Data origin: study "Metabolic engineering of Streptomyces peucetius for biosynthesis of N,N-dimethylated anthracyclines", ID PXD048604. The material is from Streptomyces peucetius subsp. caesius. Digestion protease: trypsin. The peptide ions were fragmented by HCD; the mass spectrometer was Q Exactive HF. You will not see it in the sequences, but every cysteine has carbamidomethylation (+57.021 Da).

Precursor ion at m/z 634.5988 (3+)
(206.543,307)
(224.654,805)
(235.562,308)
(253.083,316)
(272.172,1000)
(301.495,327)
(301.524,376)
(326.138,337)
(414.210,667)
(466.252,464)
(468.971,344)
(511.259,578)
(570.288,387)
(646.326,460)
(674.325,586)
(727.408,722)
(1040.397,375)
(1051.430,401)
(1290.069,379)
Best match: RAGEPYCQEDDDGHPR, 90%
Modifications: only the fixed ones | Molecular formula: C76H112N26O30S | Monoisotopic mass: 1900.7758 Da | Precursor mass error: -0.7 ppm | Explained intensity: 41% | Bonds covered: 5 of 15 | Neutral mass: 1900.775 Da
Peak labels: 272.172 (y2 +PR), 466.252 (y4 +GH), 414.210 (b4), 511.259 (b5 +P), 674.325 (b6 +Y), 646.326 (a6)